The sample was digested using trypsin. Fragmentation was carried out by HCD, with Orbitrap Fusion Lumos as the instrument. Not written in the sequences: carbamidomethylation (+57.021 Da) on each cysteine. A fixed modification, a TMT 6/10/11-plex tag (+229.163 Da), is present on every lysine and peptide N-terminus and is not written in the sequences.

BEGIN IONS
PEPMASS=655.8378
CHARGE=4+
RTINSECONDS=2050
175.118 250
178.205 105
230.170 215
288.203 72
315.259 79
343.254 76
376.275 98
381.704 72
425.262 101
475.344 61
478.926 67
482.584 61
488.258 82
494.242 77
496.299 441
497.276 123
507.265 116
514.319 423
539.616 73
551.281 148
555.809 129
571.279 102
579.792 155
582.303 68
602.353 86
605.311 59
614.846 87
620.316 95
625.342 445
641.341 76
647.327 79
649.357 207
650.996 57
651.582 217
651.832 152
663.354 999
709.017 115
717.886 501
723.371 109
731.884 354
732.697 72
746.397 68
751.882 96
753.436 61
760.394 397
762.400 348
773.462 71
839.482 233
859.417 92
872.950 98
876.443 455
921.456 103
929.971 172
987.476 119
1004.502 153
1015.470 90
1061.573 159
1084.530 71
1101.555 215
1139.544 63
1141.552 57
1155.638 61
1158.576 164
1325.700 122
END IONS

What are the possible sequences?
IGNPLDRDTNHGPQNHEAHLR
How sure: firm

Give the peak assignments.
175.118 = y1, 288.203 = y2, 425.262 = y3, 496.299 = y4, 625.342 = y5, 762.400 = y6, 381.704 = y6++, 876.443 = y7, 1004.502 = y8, 1101.555 = y9, 551.281 = y9++, 1158.576 = y10, 579.792 = y10++, 1139.544 = y20++, 343.254 = b1, 514.319 = b3, 839.482 = b6, 555.809 = b8++, 1325.700 = b10, 663.354 = b10++, 731.884 = b11++, 488.258 = b11+++, 760.394 = b12++, 507.265 = b12+++, 539.616 = b13+++, 872.950 = b14++, 582.303 = b14+++, 929.971 = b15++, 620.316 = b15+++, 709.017 = b17+++, 732.697 = b18+++, 859.417 = y7-NH3, 987.476 = y8-NH3, 494.242 = y8-NH3++, 1084.530 = y9-NH3, 1141.552 = y10-NH3, 571.279 = y10-NH3++, 723.371 = b11-NH3++, 751.882 = b12-NH3++, 921.456 = b15-NH3++, 315.259 = a1, 651.582 = p-NH3++++, 230.170 = tag ion, 651.832 = p-NH3++++ isotope

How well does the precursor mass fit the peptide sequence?
Computed m/z 655.8377, giving +0.1 ppm error.